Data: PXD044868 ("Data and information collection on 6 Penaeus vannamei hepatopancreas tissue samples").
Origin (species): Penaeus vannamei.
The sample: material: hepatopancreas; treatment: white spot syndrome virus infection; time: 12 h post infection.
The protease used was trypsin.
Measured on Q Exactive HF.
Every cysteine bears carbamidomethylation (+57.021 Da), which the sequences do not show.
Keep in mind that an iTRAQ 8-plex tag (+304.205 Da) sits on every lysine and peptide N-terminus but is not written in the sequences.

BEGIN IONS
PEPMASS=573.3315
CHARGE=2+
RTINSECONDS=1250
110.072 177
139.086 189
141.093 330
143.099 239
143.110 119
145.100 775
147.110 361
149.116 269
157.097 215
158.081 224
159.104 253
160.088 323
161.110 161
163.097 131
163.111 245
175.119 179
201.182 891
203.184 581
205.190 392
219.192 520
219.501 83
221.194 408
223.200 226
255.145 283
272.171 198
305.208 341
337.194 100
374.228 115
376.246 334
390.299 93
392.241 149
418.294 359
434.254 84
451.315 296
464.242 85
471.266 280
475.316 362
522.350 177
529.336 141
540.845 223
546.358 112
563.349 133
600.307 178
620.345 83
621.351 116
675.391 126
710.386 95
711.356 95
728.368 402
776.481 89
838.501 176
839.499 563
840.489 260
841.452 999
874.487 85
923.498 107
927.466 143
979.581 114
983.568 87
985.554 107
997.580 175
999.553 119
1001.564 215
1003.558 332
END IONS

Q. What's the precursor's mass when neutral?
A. Computed: 1144.648 Da. Method: (m/z − 1.00728) × 2.

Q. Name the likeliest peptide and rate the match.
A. IQEAQPR, very likely

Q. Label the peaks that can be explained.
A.
m/z 175.119: y1
m/z 272.171: y2
m/z 471.266: y4
m/z 600.307: y5
m/z 728.368: y6
m/z 418.294: b1
m/z 546.358: b2
m/z 675.391: b3
m/z 874.487: b5
m/z 255.145: y2-NH3
m/z 529.336: b2-NH3
m/z 390.299: a1

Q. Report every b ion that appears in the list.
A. b1, b2, b3 and b5.

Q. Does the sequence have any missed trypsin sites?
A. No.

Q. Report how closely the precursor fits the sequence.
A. Calculated m/z: 573.3326; error: -2.0 ppm.